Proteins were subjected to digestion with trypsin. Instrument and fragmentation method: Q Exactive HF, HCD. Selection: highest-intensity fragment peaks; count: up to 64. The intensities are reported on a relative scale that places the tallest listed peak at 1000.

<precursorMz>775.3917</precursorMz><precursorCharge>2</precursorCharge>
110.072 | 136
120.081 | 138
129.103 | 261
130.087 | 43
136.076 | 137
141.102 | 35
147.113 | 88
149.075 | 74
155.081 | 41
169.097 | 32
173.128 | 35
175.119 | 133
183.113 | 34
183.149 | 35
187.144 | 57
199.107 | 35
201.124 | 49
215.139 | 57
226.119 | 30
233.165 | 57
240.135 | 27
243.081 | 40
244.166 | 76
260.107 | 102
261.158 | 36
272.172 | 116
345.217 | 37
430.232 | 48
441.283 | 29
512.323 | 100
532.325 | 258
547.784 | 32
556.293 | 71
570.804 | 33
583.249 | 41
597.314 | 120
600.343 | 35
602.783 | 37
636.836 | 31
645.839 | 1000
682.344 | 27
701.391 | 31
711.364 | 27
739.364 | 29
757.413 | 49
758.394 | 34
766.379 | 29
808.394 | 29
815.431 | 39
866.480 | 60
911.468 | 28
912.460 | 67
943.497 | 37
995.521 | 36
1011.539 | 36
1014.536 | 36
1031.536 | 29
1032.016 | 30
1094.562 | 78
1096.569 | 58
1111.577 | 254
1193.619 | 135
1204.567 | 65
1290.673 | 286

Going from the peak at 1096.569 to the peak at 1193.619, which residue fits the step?
Gap 97.050: proline (P), residue mass 97.053.

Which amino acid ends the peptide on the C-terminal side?
Residue: arginine (R).

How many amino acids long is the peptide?
13 residues in total.

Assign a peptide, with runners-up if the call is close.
{"MQPPTESQVTYLR": 0.99}

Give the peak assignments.
645.839 (y11++), 1290.673 (y11), 136.076 (immonium Y), 1193.619 (y10), 175.119 (y1), 597.314 (y10++), 260.107 (b2), 866.480 (y7), 1096.569 (y9), 201.124 (internal VT), 243.081 (b2-NH3), 995.521 (y8), 199.107 (internal PT), 173.128 (internal VT-CO), 183.113 (internal VT-H2O), 636.836 (y11-H2O++), 226.119 (internal QP), 766.379 (precursor-H2O++)

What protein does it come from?
Probable ATP-dependent RNA helicase DHX37 (DHX37, Q8IY37), residues 914 to 926.

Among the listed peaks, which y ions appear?
y1, y7, y8, y9, y10 and y11.